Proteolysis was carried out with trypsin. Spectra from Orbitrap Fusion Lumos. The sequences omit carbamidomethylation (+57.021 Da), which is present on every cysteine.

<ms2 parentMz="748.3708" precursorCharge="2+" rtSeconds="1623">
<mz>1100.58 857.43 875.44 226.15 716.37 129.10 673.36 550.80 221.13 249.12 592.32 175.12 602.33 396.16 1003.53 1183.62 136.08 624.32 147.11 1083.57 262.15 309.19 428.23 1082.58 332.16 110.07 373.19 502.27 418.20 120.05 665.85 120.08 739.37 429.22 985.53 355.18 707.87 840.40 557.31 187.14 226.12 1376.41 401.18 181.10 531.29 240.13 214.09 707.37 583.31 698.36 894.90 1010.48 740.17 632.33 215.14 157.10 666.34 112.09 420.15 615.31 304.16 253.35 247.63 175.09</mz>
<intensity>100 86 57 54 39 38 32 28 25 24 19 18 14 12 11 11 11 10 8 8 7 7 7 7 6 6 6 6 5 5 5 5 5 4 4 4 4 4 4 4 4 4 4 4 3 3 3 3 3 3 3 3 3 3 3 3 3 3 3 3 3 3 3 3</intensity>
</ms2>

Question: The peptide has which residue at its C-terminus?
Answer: Residue: arginine (R).

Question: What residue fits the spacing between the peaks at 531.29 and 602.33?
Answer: A gap of 71.04 fits alanine (A), residue mass 71.04.

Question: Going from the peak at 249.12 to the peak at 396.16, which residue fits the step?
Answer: A difference of 147.04 is observed; it matches methionine (M) with oxidation, residue mass 147.04.

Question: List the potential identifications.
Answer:
1. TFM[Oxidation]PKW[Oxidation]AAINER	90%

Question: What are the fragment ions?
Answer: imm. R-17 (112.09); imm. F (120.08); y1 (175.12); a2 (221.13); int PK (226.15); b2 (249.12); y2 (304.16); b3-64 (332.16); int M[Oxidation]PK (373.19); b3 (396.16); y3-17 (401.18); y3 (418.20); int PKW[Oxidation] (428.23); y7-18(2+) (429.22); y8(2+) (502.27); y4 (531.29); y9(2+) (550.80); b5-64 (557.31); y10-64(2+) (592.32); y5 (602.33); y10-18(2+) (615.31); y10(2+) (624.32); y6 (673.36); p-64(2+) (716.37); p-18(2+) (739.37); y7-18 (857.43); y7 (875.44); y8-18 (985.53); y8 (1003.53); y9-18 (1082.58); y9 (1100.58); y10-64 (1183.62)